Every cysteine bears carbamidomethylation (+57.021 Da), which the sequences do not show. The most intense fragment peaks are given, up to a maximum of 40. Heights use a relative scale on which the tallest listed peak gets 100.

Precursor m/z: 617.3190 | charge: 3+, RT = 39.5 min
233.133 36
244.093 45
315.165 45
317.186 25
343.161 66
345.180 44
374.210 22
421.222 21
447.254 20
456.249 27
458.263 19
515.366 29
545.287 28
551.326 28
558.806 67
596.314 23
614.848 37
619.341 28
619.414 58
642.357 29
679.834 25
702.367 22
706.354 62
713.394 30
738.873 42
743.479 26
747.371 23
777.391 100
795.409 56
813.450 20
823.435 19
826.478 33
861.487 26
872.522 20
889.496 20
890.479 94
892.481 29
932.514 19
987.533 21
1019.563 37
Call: M(ox)ILTQDEMEEVVLKR
Posterior probability: 0.90
Modifications: oxidation on M1
Bond coverage: 5 of 14
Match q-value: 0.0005
Precursor neutral mass: 1848.935 Da
Peak labels: 515.366: y_4+, 743.479: y_6+, 872.522: y_7+, 738.873: y_12++, 795.409: y_13++, 374.210: b_3+, 679.834: y_11-NH3++, 233.133: a_2+

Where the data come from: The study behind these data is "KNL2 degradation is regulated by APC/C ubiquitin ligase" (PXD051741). Species: Arabidopsis thaliana. Sample details: extract: IgG bead affinity purification, in-gel tryptic digest. The peptides result from digestion with trypsin. Acquisition was done on maXis.